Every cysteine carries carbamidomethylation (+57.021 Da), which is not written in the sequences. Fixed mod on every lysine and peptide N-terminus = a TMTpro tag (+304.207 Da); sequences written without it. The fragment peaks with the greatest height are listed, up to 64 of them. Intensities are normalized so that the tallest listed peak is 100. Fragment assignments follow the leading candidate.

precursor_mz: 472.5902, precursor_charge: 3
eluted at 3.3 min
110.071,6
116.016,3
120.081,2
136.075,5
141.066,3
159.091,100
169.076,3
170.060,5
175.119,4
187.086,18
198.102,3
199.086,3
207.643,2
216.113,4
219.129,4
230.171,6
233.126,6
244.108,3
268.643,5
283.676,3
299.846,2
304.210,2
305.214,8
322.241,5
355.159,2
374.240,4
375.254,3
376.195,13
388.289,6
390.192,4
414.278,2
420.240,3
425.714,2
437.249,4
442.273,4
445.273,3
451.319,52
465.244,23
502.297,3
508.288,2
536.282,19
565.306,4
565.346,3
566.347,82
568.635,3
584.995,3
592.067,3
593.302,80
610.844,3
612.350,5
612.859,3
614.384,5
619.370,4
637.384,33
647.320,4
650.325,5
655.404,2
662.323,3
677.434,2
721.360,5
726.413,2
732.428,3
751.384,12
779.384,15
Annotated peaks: [(451.319, "y1"), (566.347, "y2"), (283.676, "y2^2"), (637.384, "y3"), (465.244, "b1"), (536.282, "b2"), (593.302, "b3"), (779.384, "b4"), (619.370, "y3-H2O"), (437.249, "a1"), (508.288, "a2"), (565.306, "a3"), (751.384, "a4"), (216.113, "internal-GW-CO"), (244.108, "internal-GW"), (159.091, "W immonium"), (305.214, "whole tag")]
Matches:
1) CAGWADK	0.99
Modified residues: only the fixed ones; Precursor mass error: -2.6 ppm; Share of listed intensity explained: 70%; Cleavages seen: 6 of 6; Source protein: Aldehyde dehydrogenase 1A1 (ALDH1A1, P00352); Neutral mass: 1414.749 Da

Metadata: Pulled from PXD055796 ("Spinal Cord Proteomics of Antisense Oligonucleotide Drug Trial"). The sample comes from Homo sapiens. Recorded for this sample: run type: fraction series; material: spinal cord tissue; extract: high-pH reversed-phase peptide fraction; fraction: 87. Peptides were generated by digestion with trypsin. Spectra were recorded on Orbitrap Astral using HCD fragmentation.